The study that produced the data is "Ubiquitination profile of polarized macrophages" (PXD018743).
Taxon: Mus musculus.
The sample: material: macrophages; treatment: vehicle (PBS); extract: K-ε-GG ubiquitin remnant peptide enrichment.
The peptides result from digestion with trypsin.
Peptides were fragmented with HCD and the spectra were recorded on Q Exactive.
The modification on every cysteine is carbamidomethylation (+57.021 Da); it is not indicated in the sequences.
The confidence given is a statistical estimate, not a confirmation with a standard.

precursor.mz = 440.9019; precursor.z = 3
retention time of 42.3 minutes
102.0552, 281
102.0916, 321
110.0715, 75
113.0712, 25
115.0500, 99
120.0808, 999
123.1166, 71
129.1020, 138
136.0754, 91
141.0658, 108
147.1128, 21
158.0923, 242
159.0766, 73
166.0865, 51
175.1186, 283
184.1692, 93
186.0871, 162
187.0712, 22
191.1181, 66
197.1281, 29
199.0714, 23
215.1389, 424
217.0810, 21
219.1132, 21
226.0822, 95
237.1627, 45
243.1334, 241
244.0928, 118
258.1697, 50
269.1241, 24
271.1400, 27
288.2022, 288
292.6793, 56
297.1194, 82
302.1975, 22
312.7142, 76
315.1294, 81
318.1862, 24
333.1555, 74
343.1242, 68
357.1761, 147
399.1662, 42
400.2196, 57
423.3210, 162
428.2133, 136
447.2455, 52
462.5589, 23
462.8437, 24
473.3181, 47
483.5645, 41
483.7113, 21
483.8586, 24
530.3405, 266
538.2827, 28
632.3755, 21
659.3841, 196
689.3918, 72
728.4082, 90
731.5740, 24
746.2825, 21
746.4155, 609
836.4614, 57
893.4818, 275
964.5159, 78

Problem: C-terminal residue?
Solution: Arginine [R].

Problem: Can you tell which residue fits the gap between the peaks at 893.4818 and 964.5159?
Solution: The distance between the peaks is 71.0341, which fits the residue mass of alanine (A), 71.0371.

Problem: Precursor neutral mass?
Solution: Result 1319.684 Da; calc: (m/z − 1.00728) × 3.

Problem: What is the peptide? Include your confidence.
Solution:
  LENAFSEK[GG]IR | very strong, 99%

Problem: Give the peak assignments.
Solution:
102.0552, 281 [imm. E]
102.0916, 321 [unknown]
110.0715, 75 [unknown]
113.0712, 25 [unknown]
115.0500, 99 [unknown]
120.0808, 999 [imm. F]
123.1166, 71 [unknown]
129.1020, 138 [unknown]
136.0754, 91 [unknown]
141.0658, 108 [unknown]
147.1128, 21 [unknown]
158.0923, 242 [y1-NH3]
159.0766, 73 [unknown]
166.0865, 51 [unknown]
175.1186, 283 [y1]
184.1692, 93 [unknown]
186.0871, 162 [internal NA]
187.0712, 22 [unknown]
191.1181, 66 [internal AF-CO]
197.1281, 29 [unknown]
199.0714, 23 [internal SE-H2O]
215.1389, 424 [a2]
217.0810, 21 [internal SE]
219.1132, 21 [internal AF]
226.0822, 95 [internal EN-H2O]
237.1627, 45 [unknown]
243.1334, 241 [b2]
244.0928, 118 [internal EN]
258.1697, 50 [unknown]
269.1241, 24 [unknown]
271.1400, 27 [unknown]
288.2022, 288 [y2]
292.6793, 56 [unknown]
297.1194, 82 [internal ENA-H2O]
302.1975, 22 [unknown]
312.7142, 76 [unknown]
315.1294, 81 [internal ENA]
318.1862, 24 [unknown]
333.1555, 74 [internal NAF]
343.1242, 68 [unknown]
357.1761, 147 [b3]
399.1662, 42 [unknown]
400.2196, 57 [a4]
423.3210, 162 [unknown]
428.2133, 136 [b4]
447.2455, 52 [y6^2+]
462.5589, 23 [unknown]
462.8437, 24 [unknown]
473.3181, 47 [unknown]
483.5645, 41 [unknown]
483.7113, 21 [unknown]
483.8586, 24 [unknown]
530.3405, 266 [y3]
538.2827, 28 [unknown]
632.3755, 21 [unknown]
659.3841, 196 [y4]
689.3918, 72 [unknown]
728.4082, 90 [y5-H2O]
731.5740, 24 [unknown]
746.2825, 21 [unknown]
746.4155, 609 [y5]
836.4614, 57 [unknown]
893.4818, 275 [y6]
964.5159, 78 [y7]

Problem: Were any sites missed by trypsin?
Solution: Zero missed sites.

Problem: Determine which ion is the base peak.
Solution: Peak m/z 120.0808 -> imm. F: the immonium ion of phenylalanine.

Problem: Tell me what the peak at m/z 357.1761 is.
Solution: It is b3 at m/z 357.1761: the first 3 residues (LEN), charge 1+.

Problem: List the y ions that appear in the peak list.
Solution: y1, y2, y3, y4, y5, y6 and y7.